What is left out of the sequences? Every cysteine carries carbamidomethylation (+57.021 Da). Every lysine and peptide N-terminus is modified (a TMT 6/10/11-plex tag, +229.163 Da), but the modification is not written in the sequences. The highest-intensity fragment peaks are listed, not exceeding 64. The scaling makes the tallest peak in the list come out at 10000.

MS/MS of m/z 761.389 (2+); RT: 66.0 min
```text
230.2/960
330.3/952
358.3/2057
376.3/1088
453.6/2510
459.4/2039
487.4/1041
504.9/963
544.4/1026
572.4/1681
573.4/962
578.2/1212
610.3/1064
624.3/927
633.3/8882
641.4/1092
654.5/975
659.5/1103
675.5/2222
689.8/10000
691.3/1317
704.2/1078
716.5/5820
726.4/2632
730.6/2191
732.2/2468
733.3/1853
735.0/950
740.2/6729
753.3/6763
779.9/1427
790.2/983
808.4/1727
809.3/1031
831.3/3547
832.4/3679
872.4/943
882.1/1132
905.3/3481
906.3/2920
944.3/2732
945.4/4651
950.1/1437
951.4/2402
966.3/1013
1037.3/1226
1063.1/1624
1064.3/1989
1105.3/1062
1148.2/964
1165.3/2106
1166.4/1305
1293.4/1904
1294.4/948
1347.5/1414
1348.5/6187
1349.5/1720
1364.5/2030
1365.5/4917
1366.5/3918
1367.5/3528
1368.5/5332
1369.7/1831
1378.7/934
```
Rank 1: GATLCVICQDR [0.99]
Elemental formula: C59[13C]4H109N18[15N]O20S2
Explained intensity: 20%
Backbone bonds with an ion: 7 of 10
Observed mass: 1520.763 Da
Residues whose order the peaks leave open: G1-A2, C8-D10
Explained peaks:
precursor-NH3²⁺	753.3
b6	831.3
b7	944.3
b5	732.2
b2	358.3
b3	459.4
b4	572.4
y8	1063.1
y7	950.1
b10	1347.5
y5	691.3
y4	578.2
a4	544.4
y6	790.2

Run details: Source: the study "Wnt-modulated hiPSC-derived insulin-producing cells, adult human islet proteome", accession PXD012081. Organism of origin: Homo sapiens. Sample conditions: run type: fraction series; material: hiPSC-derived pancreatic endocrine cells and adult pancreatic islets (mixed in TMT pool); extract: basic pH reversed-phase peptide fraction. Cleaved with trypsin. Spectra from Orbitrap Fusion, fragmentation method CID. Fragment m/z values are accurate only to about 0.5.